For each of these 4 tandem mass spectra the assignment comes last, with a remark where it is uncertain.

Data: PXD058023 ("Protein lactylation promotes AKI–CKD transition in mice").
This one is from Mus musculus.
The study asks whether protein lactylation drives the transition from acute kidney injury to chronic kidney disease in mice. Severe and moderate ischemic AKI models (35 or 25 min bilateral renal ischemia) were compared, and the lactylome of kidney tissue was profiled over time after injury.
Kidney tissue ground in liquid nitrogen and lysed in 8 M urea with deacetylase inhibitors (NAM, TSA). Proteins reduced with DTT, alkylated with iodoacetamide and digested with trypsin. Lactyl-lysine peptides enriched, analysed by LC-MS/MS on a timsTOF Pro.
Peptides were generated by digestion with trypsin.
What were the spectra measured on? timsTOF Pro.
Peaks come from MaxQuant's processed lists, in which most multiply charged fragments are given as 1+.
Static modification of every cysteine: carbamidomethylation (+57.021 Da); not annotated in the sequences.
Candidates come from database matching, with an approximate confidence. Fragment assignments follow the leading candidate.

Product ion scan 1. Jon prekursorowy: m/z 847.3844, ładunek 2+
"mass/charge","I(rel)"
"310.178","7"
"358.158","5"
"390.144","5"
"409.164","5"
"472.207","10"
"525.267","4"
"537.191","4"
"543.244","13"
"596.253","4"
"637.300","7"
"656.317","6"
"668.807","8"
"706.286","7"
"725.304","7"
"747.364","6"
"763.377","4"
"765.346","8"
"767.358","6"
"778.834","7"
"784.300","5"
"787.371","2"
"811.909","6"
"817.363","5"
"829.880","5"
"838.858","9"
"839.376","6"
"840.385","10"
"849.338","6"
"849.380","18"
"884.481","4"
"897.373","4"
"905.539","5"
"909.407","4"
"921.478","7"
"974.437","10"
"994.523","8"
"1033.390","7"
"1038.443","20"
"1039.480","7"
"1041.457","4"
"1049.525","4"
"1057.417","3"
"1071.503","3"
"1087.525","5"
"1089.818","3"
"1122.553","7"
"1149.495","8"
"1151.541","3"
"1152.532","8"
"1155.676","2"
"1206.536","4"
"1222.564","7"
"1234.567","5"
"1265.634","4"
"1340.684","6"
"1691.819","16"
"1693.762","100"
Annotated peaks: {"909.407": "y6", "1038.443": "y7", "1151.541": "y8", "1222.564": "y9", "668.807": "y10 2+", "358.158": "b3", "472.207": "b4", "543.244": "b5", "656.317": "b6", "1087.525": "y8-CH4SO", "767.358": "b7-H2O", "838.858": "prec-NH3 2+", "1693.762": "prec"}
Peptide matches:
#1 EDINAIEM[Oxidation]EEDK[hydroxyisobutyryl]R (confidence 0.35)
#2 something unlisted (confidence 0.65)

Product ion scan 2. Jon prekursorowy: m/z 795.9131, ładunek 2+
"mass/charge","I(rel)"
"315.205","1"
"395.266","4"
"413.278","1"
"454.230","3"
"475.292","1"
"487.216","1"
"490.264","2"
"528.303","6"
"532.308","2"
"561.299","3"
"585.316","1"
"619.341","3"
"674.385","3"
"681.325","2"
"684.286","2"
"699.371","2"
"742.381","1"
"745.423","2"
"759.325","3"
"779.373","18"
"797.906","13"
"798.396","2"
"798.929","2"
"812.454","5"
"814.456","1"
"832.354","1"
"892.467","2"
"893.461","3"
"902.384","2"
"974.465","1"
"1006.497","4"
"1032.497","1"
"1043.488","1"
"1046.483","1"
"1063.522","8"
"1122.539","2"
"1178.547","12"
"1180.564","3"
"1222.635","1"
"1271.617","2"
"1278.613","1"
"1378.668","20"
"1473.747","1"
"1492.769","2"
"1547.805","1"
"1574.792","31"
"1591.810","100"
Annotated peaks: {"475.292": "y3", "532.308": "y4", "619.341": "y5", "779.373": "y6", "892.467": "y7", "1006.497": "y8", "1063.522": "y9", "1178.547": "y10", "1378.668": "y12", "413.278": "b4", "528.303": "b5", "585.316": "b6", "699.371": "b7", "812.454": "b8", "1046.483": "y9-NH3", "681.325": "y12-NH3 2+", "1473.747": "y13-H2O", "395.266": "b4-H2O"}
Peptide matches:
#1 VITVDGNICSGK[hydroxyisobutyryl]NK (confidence 0.90)

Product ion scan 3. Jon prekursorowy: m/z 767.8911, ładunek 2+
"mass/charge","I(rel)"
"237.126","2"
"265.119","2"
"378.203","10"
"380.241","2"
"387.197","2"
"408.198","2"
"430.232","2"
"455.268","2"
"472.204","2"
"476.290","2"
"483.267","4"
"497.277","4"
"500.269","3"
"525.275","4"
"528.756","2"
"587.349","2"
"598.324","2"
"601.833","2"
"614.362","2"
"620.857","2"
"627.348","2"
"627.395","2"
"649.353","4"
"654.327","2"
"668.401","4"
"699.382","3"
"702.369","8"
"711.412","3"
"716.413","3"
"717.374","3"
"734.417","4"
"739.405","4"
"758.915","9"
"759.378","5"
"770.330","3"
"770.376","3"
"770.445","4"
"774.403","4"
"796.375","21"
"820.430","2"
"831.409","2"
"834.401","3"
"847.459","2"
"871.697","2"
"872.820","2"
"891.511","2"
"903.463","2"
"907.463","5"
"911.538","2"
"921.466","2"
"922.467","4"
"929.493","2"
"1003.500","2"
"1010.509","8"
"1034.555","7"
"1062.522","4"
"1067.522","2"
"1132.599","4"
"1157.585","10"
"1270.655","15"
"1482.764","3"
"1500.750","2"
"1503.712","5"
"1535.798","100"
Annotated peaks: {"796.375": "y6", "1010.509": "y7", "1157.585": "y8", "1270.655": "y9", "265.119": "b2", "378.203": "b3", "525.275": "b4", "739.405": "b5", "237.126": "a2", "497.277": "a4", "711.412": "a5", "759.378": "prec-NH3 2+"}
Peptide matches:
#1 TYLFK[hydroxyisobutyryl]GSQYWR (confidence 0.90)

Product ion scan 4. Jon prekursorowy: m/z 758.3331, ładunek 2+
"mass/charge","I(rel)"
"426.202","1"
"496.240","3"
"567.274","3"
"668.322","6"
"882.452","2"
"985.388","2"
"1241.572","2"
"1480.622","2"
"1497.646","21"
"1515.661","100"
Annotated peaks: {"496.240": "y4", "567.274": "y5", "668.322": "y6", "882.452": "y7", "1515.661": "prec"}
Peptide matches:
#1 QM[Oxidation]NDEK[hydroxyisobutyryl]TAADYK (confidence 0.40)
#2 something unlisted (confidence 0.60)